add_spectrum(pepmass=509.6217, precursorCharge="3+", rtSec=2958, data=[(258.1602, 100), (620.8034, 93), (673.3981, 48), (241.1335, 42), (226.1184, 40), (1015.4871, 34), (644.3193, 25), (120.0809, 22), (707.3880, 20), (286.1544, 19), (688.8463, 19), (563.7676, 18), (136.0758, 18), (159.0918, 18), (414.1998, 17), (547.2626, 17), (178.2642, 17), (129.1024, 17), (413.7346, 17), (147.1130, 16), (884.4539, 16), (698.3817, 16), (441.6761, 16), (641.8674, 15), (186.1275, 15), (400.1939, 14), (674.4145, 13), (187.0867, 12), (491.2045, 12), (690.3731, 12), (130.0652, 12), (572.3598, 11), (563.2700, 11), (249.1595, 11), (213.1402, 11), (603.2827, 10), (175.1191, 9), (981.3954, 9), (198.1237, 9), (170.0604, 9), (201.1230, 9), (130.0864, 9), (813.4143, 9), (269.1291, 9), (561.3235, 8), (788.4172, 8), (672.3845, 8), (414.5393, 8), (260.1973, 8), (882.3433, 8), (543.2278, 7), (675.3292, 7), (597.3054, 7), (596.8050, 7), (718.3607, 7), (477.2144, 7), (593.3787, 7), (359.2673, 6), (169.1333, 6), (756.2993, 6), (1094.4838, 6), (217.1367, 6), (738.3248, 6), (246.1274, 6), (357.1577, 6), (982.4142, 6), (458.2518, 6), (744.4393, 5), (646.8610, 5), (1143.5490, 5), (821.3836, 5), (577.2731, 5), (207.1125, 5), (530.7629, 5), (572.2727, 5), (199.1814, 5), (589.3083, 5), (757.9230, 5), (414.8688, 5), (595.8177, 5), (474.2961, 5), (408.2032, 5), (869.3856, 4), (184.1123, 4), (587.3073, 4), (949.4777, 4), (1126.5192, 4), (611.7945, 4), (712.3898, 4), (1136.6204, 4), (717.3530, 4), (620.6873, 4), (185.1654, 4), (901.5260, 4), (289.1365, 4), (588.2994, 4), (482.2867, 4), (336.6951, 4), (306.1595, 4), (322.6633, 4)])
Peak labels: y(1) (175.1191) | y(5) (572.3598) | y(6) (673.3981) | y(11)++ (641.8674) | y(12)++ (707.3880) | b(5) (644.3193) | b(5)++ (322.6633) | y(12)-H2O++ (698.3817) | a(2) (217.1367)
Plausible peptides:
  IMERNPITNALVR - 0.90
Modifications: none
Molecular formula: C65H115N21O19S
Monoisotopic mass: 1525.8399 Da
Matched intensity: 13%
Protein: N-fatty-acyl-amino acid synthase/hydrolase PM20D1 (Pm20d1, Q8C165)
Protein positions: 324-336
Looks chimeric with: WVPQMADHSDVLK, charge 3, m/z 509.25; its peaks: y(1) (147.1130) | y(2) (260.1973) | b(2) (286.1544) | y(3) (359.2673) | y(4) (474.2961) | y(5) (561.3235) | y(7) (813.4143) | y(8) (884.4539) | y(9) (1015.4871) | y(10) (1143.5490)

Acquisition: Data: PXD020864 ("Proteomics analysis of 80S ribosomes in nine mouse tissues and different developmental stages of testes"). Source species: Mus musculus. Recorded for this sample: material: kidney; time: adult; extract: 80S ribosome (monosome) proteins. The protein sample was treated with trypsin for digestion. Instrument: Orbitrap Fusion Lumos, HCD.